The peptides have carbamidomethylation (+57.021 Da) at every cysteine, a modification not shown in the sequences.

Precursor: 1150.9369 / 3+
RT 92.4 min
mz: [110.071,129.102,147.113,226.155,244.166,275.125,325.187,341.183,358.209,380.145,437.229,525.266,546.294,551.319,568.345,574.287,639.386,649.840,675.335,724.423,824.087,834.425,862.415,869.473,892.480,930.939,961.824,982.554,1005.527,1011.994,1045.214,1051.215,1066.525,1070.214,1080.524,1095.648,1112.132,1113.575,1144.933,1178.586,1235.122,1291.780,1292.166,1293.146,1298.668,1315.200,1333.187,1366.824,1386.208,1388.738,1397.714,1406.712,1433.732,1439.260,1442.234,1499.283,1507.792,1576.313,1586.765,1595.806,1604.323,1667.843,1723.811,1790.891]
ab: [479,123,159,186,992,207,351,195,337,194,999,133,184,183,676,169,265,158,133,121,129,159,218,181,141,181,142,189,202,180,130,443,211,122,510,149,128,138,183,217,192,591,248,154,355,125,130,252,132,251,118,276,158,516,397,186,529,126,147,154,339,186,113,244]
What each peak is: {"Imm-H": 110.071, "y1-H2O+": 129.102, "y1+": 147.113, "y2-H2O+": 226.155, "y2+": 244.166, "internal-HH": 275.125, "internal-PLN": 325.187, "y3-NH3+": 341.183, "y3+": 358.209, "b3+": 437.229, "a4+": 546.294, "y5-NH3+": 551.319, "y5+": 568.345, "b4+": 574.287, "y6+": 639.386, "b5+": 675.335, "b13++": 834.425, "y8+": 869.473, "y16++": 892.480, "y9+": 982.554, "y26+++": 1005.527, "b16++": 1011.994, "y27+++": 1051.215, "b17++": 1080.524, "y10+": 1095.648, "y20++": 1112.132, "precursor-H2O+++": 1144.933, "b19++": 1178.586, "b20++": 1235.122, "y23++": 1315.200, "b22-H2O++": 1333.187, "y24++": 1388.738, "b23-H2O++": 1397.714, "b23++": 1406.712, "b24-NH3++": 1433.732, "y25++": 1439.260, "b24++": 1442.234, "y26-NH3++": 1499.283, "y26++": 1507.792, "y27++": 1576.313, "b27-NH3++": 1595.806, "b27++": 1604.323, "b13+": 1667.843}
Rank 1: IWHHTFYNELRVAPEEHPVLLTEAPLNPK - 99%
Mods: none; Theoretical neutral mass: 3449.7884 Da; Cleavages seen: 17 of 28; Residues whose order the peaks leave open: I1-W2, Y7-E9, L10-A13, P14-E16, P18-V19, T22-E23, P25-L26

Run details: Biological source: Mus musculus. Experimental condition: strain: Min6; material: pancreatic beta cell line cells; treatment: anti-Flag pull-down; extract: Flag immunoprecipitation eluate. Proteins were cut into peptides with trypsin. For these measurements the instrument was Orbitrap Fusion Lumos and fragmentation was done by HCD.